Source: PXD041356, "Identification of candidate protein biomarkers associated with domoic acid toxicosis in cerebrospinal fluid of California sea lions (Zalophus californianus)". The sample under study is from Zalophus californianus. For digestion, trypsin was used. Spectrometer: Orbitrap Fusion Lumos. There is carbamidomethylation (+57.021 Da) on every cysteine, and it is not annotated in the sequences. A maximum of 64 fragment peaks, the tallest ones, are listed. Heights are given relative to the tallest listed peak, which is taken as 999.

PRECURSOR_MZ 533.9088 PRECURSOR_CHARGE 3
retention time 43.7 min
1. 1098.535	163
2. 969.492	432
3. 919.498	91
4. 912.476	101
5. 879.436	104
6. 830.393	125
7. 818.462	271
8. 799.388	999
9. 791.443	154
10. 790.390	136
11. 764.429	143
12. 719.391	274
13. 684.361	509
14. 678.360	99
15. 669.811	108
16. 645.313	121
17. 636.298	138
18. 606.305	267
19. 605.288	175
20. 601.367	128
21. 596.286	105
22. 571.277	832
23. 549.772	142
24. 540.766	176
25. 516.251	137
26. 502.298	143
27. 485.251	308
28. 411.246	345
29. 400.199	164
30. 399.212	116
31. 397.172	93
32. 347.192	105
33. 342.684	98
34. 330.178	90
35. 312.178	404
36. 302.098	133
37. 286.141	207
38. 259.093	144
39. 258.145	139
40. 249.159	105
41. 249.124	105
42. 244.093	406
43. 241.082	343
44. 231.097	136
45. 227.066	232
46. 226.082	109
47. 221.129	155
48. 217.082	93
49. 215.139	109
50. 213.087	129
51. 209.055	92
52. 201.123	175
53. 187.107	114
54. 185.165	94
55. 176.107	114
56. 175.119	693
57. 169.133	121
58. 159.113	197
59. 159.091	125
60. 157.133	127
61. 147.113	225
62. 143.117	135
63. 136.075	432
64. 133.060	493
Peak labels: 175.119: y1, 226.082: b2-18, 227.066: b2-17, 231.097: int. EE-28, 241.082: int. EE-18, 244.093: b2, 259.093: int. EE, 286.141: y4^2+, 312.178: y2, 342.684: y5^2+, 400.199: y6^2+, 411.246: y3, 485.251: y8^2+, 540.766: y9-18^2+, 549.772: y9^2+, 571.277: y4, 605.288: y10-18^2+, 669.811: y11-18^2+, 684.361: y5, 799.388: y6, 912.476: y7, 969.492: y8, 1098.535: y9
Peptide: DQEEEGLDLCVHR
Probability correct: 99%
PTMs: only the fixed ones; Theoretical neutral mass: 1598.6995 Da; Precursor mass error: +3.2 ppm; Share of listed intensity explained: 54%; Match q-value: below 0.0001; Organism: Zalophus californianus; Order taken from the database: D1-Q2